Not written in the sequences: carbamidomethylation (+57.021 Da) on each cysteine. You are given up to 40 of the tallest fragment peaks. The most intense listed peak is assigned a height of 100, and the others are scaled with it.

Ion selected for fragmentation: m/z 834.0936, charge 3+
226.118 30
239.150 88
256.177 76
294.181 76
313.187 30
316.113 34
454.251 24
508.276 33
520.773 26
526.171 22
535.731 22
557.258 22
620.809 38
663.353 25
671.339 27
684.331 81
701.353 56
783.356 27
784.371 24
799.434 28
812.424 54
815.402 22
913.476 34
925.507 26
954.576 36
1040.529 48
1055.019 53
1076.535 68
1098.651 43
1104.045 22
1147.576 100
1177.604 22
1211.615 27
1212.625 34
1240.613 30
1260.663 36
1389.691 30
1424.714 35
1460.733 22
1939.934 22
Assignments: y2 = 294.18 | y4 = 508.28 | y5 = 671.34 | y6 = 799.43 | y7 = 913.48 | y8 = 1076.54 | y9 = 1147.58 | y10 = 1260.66 | y11 = 1389.69 | y12 = 1460.73 | b2 = 256.18 | b6 = 684.33 | b7 = 812.42 | b8 = 925.51 | b9 = 1040.53 | b9²⁺ = 520.77 | b11 = 1240.61 | b11²⁺ = 620.81 | b19²⁺ = 1104.05 | b2-NH3 = 239.15 | b8-H2O²⁺ = 454.25 | a11 = 1212.63 | internal DAE = 316.11 | internal PSEDK = 557.26
Match: VRPSEDKIDAEIAYNKYDVFK [99%]
Modifications: none
Calculated monoisotopic mass: 2499.2646 Da
Intensity explained: 68%
Bonds covered: 14 of 20
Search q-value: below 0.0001
Protein: Cytochrome c assembly protein (Fjoh_2951, A5FFP0)
Species: Flavobacterium johnsoniae
Neutral mass: 2499.259 Da

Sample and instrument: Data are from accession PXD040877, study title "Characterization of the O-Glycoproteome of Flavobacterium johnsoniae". Derived from Flavobacterium johnsoniae UW101. Experimental condition: strain: UW101; extract: SDS-PAGE gel bands, trypsin digest. The digestion used trypsin. Measured on Orbitrap Fusion Lumos.